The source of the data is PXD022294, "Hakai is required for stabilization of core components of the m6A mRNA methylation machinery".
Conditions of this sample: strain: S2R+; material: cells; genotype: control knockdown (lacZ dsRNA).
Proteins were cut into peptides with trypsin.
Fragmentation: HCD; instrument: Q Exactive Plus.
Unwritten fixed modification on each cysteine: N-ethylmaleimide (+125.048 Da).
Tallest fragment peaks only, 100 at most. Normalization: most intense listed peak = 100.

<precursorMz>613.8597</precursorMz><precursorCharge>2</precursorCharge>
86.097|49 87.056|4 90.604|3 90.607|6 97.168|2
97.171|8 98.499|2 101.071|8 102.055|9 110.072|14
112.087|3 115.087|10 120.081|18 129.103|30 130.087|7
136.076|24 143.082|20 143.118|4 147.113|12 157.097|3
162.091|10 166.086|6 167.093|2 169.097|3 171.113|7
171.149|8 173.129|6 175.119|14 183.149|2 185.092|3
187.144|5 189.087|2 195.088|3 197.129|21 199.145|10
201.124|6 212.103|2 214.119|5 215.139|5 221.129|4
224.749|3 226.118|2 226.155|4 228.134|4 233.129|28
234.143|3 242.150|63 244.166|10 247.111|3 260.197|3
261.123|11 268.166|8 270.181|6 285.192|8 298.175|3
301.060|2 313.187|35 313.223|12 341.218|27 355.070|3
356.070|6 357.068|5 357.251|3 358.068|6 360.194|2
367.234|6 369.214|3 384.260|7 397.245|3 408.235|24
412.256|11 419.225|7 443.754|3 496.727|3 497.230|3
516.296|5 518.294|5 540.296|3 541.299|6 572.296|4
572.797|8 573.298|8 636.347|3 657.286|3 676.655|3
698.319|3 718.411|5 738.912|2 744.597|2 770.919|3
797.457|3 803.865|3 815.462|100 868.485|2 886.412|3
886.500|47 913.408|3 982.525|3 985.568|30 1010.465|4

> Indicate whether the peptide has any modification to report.
Modifications to report: none.

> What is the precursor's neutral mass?
M = (m/z − 1.00728) × 2 = 1225.705 Da.

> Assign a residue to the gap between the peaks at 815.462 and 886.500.
The observed gap, 71.038, agrees with the residue mass of alanine (A), 71.037.

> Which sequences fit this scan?
1) AAVVAPSLVNSAK: 99%

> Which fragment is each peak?
147.113,y1
419.225,y4
518.294,y5
718.411,y7
815.462,y8
408.235,y8++
886.500,y9
443.754,y9++
985.568,y10
143.082,b2
242.150,b3
341.218,b4
412.256,b5
129.103,y1-H2O
130.087,y1-NH3
201.124,y2-NH3
797.457,y8-H2O
868.485,y9-H2O
115.087,a2
313.223,a4
384.260,a5
143.118,internal-AV-CO
157.097,internal-PS-CO
169.097,internal-AP
171.113,internal-AV
171.149,internal-VV-CO
185.092,internal-PS
199.145,internal-VV
214.119,internal-VN
268.166,internal-VAP
270.181,internal-AVV
298.175,internal-PSL
367.234,internal-VVAP
369.214,internal-APSL
397.245,internal-PSLV
86.097,imm L/I
87.056,imm N

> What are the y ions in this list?
y1, y4, y5, y7, y8, y9 and y10.

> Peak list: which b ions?
b2, b3, b4 and b5.

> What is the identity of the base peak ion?
m/z 815.462 is due to y8, that is, the last 8 residues (PSLVNSAK), charge 1+.

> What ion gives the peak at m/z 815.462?
The signal at m/z 815.462 corresponds to y8, namely the last 8 residues (PSLVNSAK), charge 1+.